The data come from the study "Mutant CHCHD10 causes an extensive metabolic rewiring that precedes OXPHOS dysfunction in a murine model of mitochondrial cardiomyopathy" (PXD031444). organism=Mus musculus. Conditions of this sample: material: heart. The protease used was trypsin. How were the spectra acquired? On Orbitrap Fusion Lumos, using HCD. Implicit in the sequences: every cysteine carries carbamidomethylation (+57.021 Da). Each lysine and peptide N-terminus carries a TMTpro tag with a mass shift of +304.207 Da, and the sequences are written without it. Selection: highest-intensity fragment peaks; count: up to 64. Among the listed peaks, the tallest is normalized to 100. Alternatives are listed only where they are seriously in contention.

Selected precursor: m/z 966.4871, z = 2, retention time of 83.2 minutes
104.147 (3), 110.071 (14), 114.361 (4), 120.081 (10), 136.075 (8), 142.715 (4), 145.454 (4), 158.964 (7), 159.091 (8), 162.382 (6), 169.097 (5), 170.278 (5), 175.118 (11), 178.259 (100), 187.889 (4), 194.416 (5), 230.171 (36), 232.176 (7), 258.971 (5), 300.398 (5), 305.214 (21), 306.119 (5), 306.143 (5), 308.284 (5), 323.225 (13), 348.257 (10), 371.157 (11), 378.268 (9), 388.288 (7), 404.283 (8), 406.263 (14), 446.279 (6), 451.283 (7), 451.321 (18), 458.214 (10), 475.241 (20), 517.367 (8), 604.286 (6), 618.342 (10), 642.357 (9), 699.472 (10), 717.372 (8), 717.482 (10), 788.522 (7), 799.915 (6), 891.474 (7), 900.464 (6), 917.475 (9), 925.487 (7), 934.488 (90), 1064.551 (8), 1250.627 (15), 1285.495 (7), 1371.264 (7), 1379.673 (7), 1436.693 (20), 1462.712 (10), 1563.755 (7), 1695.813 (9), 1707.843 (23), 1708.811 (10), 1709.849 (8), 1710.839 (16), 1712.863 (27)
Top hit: TM(+15.99)EWFTVLEHYR (0.99)
Molecular formula: C83[13C]7H131N19[15N]2O24S; Bond coverage: 9 of 11; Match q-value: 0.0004; Protein match: Myosin-binding protein C, cardiac-type (Mybpc3, O70468); Order not fixed by the main ion series: T6-V7, H10-Y11
Identified fragments:
y1: 175.12
y3: 475.24
y4: 604.29
y5: 717.37
y7: 917.48
y8: 1064.55
y9: 1250.63
y10: 1379.67
b1: 406.26
y3-NH3: 458.21
y7-NH3: 900.46
y11-CH4SO: 1462.71
b3-CH4SO: 618.34
a1: 378.27
parent-CH4SO²⁺: 934.49
H immonium: 110.07
F immonium: 120.08
Y immonium: 136.08
W immonium: 159.09
intact tag: 305.21